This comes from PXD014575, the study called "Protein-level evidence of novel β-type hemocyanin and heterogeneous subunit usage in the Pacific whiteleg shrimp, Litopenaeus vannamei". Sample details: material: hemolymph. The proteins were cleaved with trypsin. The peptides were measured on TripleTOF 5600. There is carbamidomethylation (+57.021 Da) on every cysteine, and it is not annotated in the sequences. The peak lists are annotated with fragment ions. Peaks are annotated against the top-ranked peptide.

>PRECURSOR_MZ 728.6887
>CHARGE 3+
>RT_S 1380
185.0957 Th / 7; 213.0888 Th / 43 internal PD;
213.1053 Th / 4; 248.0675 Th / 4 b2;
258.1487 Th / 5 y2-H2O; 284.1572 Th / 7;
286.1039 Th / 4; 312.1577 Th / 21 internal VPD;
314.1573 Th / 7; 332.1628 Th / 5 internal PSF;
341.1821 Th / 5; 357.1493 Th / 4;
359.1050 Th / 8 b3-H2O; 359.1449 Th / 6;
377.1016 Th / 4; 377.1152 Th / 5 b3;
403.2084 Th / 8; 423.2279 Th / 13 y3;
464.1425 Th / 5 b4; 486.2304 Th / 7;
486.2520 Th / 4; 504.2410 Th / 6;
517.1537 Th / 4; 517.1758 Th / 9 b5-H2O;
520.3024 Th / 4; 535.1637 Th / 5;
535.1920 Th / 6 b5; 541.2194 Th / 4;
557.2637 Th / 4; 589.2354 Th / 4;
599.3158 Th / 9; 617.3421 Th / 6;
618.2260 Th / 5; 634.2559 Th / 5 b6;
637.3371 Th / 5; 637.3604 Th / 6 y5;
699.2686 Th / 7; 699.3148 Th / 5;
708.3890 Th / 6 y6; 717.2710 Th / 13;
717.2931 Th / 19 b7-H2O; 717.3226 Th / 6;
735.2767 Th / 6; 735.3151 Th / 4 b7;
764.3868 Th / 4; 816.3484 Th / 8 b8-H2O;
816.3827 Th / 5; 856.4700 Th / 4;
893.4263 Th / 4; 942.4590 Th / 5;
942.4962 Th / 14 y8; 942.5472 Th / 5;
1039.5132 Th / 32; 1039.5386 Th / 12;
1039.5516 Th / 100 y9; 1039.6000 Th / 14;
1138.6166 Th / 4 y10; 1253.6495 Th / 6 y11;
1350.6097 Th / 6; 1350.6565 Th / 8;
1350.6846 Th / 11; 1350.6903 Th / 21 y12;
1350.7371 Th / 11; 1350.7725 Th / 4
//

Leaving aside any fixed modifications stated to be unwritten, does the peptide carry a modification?
No modifications to list.

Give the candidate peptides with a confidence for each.
  CSESAVTVPDVPSFATLFEK 99%

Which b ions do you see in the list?
b2, b3, b4, b5, b6 and b7.

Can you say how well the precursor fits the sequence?
Theory gives m/z 728.6892; the error is then -0.6 ppm.

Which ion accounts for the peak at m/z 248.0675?
The m/z 248.0675 peak is b2, meaning the first 2 residues (CS), charge 1+.

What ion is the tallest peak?
The peak at m/z 1039.5516 belongs to y9, i.e. the last 9 residues (PSFATLFEK), charge 1+.